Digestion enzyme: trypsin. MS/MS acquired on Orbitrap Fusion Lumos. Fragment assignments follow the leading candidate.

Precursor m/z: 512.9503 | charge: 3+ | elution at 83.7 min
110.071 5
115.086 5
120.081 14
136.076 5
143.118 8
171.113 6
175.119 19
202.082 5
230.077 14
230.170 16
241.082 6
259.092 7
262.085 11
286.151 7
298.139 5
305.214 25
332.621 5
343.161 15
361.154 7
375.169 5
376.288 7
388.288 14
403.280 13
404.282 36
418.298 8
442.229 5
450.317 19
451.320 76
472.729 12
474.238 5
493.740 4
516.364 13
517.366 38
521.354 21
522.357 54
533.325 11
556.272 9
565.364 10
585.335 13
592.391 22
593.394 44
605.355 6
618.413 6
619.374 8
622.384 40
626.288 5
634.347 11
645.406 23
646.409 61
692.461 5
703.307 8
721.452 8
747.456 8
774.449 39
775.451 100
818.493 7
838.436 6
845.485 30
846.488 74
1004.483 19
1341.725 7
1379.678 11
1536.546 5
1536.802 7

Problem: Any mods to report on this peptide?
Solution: The answer is yes: oxidation on M6 and a TMTpro tag on K11.

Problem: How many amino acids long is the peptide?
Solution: It contains 11 residues.

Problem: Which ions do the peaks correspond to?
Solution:
451.32 → y1 +K[+304.2071]
565.36 → y2 +N
622.38 → y3 +G
721.45 → y4 +V
230.08 → b2 +ND
343.16 → b3 +I
442.23 → b4 +V
556.27 → b5 +N
703.31 → b6 +M[+15.9949]
605.36 → y3-17
202.08 → a2
305.21 → cleaved tag

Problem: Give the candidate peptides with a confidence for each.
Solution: NDIVNM[+15.9949]LVGNK[+304.2071]
Conf.: firm

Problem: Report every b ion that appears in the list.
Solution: b2, b3, b4, b5 and b6.